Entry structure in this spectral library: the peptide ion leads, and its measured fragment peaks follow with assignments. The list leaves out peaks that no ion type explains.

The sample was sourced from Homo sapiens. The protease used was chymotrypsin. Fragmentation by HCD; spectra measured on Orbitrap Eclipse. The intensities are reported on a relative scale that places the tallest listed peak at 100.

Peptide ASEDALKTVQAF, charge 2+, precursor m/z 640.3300
120.080 Th / 61 imm(F); 131.081 Th / 12 a2; 141.066 Th / 11 b2-18
159.076 Th / 19 b2; 166.086 Th / 100 y1; 173.129 Th / 8 TV-28 internal
189.086 Th / 8 SE-28 internal; 199.071 Th / 10 SE-18 internal; 201.123 Th / 8 TV internal
217.082 Th / 10 SE internal; 228.134 Th / 10 VQ internal; 237.123 Th / 63 y2
270.108 Th / 22 b3-18; 329.182 Th / 10 TVQ internal; 332.108 Th / 17 SED internal
347.172 Th / 21 y3-18; 365.183 Th / 12 y3; 385.136 Th / 11 b4-18
403.146 Th / 21 b4; 456.173 Th / 14 b5-18; 457.277 Th / 22 KTVQ internal
474.184 Th / 24 b5; 522.275 Th / 8 b10^2; 569.258 Th / 13 b6-18
587.268 Th / 17 b6; 676.360 Th / 8 y6-17; 693.393 Th / 36 y6
798.397 Th / 20 b8-18; 806.479 Th / 26 y7; 816.414 Th / 31 b8
877.509 Th / 16 y8; 897.467 Th / 30 b9-18; 915.479 Th / 26 b9
975.519 Th / 11 y9-17; 992.539 Th / 21 y9; 1043.537 Th / 38 b10
1114.577 Th / 12 b11; 1121.582 Th / 10 y10
Probability: 0.99

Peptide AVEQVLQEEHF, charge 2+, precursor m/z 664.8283
120.080 Th / 8 imm(F); 143.117 Th / 97 a2; 171.112 Th / 36 b2
200.139 Th / 7 QV-28 internal; 201.123 Th / 11 VE-28 internal; 228.135 Th / 6 QV internal
229.118 Th / 10 VE internal; 240.098 Th / 49 EQ-18 internal; 242.150 Th / 9 LQ internal
249.096 Th / 8 EH-18 internal; 258.109 Th / 34 EQ internal; 267.108 Th / 9 EH internal
285.133 Th / 8 y2-18; 300.155 Th / 22 b3; 303.145 Th / 51 y2
339.167 Th / 30 VEQ-18 internal; 357.176 Th / 20 VEQ internal; 414.176 Th / 13 y3-18
428.214 Th / 28 b4; 432.186 Th / 18 y3; 506.251 Th / 6 y8-18^2
506.748 Th / 7 y8-18^2 13C; 524.209 Th / 6 QEEH internal; 527.284 Th / 15 b5
543.216 Th / 12 y4-18; 561.231 Th / 32 y4; 671.277 Th / 16 y5-18
672.266 Th / 38 y5-17; 689.290 Th / 39 y5; 784.358 Th / 8 y6-18
802.373 Th / 100 y6; 901.442 Th / 51 y7; 1011.490 Th / 9 y8-18
1012.472 Th / 27 y8-17; 1029.500 Th / 16 y8; 1030.509 Th / 17 y8 13C
1140.535 Th / 12 y9-18; 1141.526 Th / 13 y9-17; 1158.542 Th / 28 y9
1159.542 Th / 30 y9 13C
Probability: 0.99